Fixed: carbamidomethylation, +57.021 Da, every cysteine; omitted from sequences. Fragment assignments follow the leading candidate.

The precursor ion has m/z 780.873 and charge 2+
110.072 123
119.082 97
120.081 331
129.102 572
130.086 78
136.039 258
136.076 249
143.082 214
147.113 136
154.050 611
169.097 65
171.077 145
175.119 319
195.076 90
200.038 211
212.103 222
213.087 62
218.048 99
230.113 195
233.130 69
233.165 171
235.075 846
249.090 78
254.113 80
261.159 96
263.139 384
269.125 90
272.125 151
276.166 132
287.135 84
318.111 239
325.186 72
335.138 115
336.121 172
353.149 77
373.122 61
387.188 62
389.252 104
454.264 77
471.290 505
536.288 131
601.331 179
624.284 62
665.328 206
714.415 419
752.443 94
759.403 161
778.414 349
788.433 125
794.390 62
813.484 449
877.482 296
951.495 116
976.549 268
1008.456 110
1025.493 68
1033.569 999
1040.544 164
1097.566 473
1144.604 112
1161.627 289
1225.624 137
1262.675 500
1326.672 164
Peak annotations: 175.12 y1 +R, 276.17 y2 +T, 389.25 y3 +L, 536.29 y4 +M[Oxidation], 665.33 y5 +E, 778.41 y6 +L, 877.48 y7 +V, 1040.54 y8 +Y, 1097.57 y9 +G, 1225.62 y10 +Q, 1326.67 y11 +T, 235.08 b2 +SM[Oxidation], 336.12 b3 +T, 601.33 y5-CH4SO, 714.42 y6-CH4SO, 813.48 y7-CH4SO, 976.55 y8-CH4SO, 1033.57 y9-CH4SO, 1161.63 y10-CH4SO, 1262.68 y11-CH4SO, 171.08 b2-CH4SO, 272.13 b3-CH4SO, 318.11 b3-H2O, 269.13 internal TQG-H2O, 287.14 internal TQG, 136.08 imm. Y
ID: SM[Oxidation]TQGYVLEM[Oxidation]LTR
Confidence in the match: 99%
Modifications: oxidation on M2 and oxidation on M10
Elemental formula: C65H109N17O23S2
Calculated mass: 1559.7324 Da
Backbone bonds with an ion: 11 of 12
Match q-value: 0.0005

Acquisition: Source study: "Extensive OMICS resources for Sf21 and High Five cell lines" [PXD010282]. Species listed for the study: Spodoptera frugiperda and Trichoplusia ni. Recorded for this sample: strain: Sf21; material: cells; extract: tryptic peptides, high pH reversed-phase prefractionated; method: MaxQuant Andromeda peak list, HCD FTMS. Protease used: trypsin. The software merged each recognised isotope cluster into one peak at charge 1.